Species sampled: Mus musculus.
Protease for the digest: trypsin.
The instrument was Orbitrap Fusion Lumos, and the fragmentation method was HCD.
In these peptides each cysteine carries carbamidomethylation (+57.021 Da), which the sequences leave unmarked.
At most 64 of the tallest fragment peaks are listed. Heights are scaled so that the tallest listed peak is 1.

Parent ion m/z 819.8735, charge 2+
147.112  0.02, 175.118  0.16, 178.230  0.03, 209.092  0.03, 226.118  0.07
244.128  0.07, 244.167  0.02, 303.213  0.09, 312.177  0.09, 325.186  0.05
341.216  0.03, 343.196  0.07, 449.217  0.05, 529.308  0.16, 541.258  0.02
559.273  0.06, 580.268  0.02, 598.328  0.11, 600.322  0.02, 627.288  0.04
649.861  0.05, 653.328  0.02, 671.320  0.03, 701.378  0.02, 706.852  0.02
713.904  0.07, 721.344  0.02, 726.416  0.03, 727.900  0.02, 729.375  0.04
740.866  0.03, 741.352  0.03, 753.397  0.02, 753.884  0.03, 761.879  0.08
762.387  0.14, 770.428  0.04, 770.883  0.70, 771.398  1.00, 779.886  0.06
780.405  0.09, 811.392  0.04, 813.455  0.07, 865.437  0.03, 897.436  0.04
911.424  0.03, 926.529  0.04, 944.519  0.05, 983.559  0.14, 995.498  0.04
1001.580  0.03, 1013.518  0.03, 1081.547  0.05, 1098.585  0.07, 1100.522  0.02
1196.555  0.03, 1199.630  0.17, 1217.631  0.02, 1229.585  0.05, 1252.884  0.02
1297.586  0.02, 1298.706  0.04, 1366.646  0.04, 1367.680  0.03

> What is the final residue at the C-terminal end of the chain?
R, that is, arginine.

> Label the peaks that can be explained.
770.88 parent-H3PO4²⁺; 529.31 b5-H3PO4; 175.12 y1; 312.18 y2; 1229.59 b11-H3PO4; 449.22 y7²⁺; 897.44 y7; 627.29 b5; 1366.65 b12-H3PO4; 671.32 y11-H3PO4²⁺; 580.27 y9²⁺

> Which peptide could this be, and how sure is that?
KALS(ph)FDNRGEEHR
Confidence: 0.99